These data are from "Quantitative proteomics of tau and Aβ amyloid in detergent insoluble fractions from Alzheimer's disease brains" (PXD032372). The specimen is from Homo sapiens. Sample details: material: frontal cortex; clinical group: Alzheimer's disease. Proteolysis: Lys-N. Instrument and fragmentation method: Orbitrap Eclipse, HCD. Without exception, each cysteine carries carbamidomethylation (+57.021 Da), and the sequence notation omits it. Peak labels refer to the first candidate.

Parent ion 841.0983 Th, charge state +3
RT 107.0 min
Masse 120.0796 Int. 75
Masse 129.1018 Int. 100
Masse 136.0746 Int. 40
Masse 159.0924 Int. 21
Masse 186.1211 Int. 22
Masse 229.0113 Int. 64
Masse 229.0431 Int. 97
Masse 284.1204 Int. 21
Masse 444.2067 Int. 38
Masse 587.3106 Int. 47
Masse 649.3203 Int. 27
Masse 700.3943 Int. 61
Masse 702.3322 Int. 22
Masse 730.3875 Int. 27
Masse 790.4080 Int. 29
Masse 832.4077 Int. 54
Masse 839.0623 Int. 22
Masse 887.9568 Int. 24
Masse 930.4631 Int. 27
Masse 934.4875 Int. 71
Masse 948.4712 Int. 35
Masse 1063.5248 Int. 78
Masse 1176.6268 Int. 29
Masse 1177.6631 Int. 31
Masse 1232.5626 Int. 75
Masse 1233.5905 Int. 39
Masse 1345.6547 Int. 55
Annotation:
- y5, 587.3106
- y6 +L, 700.3943
- y8 +SF, 934.4875
- y9 +E, 1063.5248
- y10 +I, 1176.6268
- b8, 832.4077
- b12, 1232.5626
- b13 +L, 1345.6547
- Imm-F, 120.0796
Assignment: KTEPATGFIDGDLIESFLDISRP, 90%
Modified residues: none; Calculated mass: 2520.2748 Da; Mass error: -0.7 ppm; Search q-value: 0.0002; Taxon: Homo sapiens; Residues the ladder does not order: K1-F8, I9-D12, S16-F17, D19-P23